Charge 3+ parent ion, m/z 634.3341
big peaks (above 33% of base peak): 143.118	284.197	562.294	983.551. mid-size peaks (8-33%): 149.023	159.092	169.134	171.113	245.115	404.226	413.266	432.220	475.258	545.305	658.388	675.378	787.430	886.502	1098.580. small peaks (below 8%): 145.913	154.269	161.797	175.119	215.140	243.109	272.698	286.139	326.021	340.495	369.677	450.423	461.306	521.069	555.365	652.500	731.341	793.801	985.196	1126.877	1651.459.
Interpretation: GLLLWNQQDGTLSATQR, probability 90%
PTMs: none; Monoisotopic mass: 1899.9803 Da; Mass error: +0.1 ppm; Bonds covered: 7 of 16; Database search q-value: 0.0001; From protein: ER membrane protein complex subunit 10 (Emc10, Q3TAS6); Position in protein: 72-88; Species: Mus musculus; Precursor neutral mass: 1899.980 Da
Ions assigned: 143.118 [a2], 159.092 [W immonium], 171.113 [b2], 175.119 [y1], 284.197 [b3], 404.226 [y3], 475.258 [y4], 562.294 [y5], 675.378 [y6]

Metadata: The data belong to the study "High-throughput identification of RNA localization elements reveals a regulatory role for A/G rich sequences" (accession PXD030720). Organism of origin: Mus musculus. The protease here was trypsin. Instrument | Q Exactive HF. Peaks come from MaxQuant's processed lists, in which most multiply charged fragments are given as 1+.